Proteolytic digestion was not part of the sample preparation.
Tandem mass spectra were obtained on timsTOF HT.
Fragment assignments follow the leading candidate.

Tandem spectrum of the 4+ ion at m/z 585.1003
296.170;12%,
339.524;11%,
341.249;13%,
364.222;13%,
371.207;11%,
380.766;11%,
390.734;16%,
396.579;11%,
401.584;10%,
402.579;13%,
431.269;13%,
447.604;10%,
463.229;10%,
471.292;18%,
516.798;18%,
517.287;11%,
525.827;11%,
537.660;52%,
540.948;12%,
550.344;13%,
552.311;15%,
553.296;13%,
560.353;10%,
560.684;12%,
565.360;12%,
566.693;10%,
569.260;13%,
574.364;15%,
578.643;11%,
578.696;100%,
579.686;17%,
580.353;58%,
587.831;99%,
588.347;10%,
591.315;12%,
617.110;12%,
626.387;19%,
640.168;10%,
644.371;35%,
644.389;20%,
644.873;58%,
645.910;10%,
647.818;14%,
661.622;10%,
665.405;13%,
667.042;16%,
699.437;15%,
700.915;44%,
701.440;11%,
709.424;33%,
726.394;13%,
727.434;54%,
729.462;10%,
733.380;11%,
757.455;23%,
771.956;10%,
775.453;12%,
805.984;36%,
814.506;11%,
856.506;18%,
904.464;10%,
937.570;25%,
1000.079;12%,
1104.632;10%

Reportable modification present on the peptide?
No, none to report.

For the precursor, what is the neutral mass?
That works out to 2336.372 Da: (m/z − 1.00728) × 4.

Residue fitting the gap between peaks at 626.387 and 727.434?
Spacing 101.047 -> threonine (T), residue mass 101.048.

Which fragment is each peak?
463.229: y4 | 591.315: y5 +K | 516.798: y9²⁺ | 552.311: y10²⁺ +A | 587.831: y11²⁺ +A | 644.371: y12²⁺ +I | 700.915: y13²⁺ +I | 757.455: y14²⁺ +L | 805.984: y15²⁺ +P | 537.660: y15³⁺ | 856.506: y16²⁺ +T | 1000.079: y19²⁺ +SSL | 626.387: b6 | 727.434: b7 +T | 364.222: b7²⁺ | 937.570: b9 +PL | 525.827: b10²⁺ +I | 709.424: b7-H2O | 699.437: a7

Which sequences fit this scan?
1. KPLSSLTPLIIAAKEAIKNSSR | 99%

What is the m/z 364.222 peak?
At m/z 364.222 the ion is b7²⁺, which denotes the first 7 residues (KPLSSLT), charge 2+.

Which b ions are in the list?
b6, b7, b9 and b10.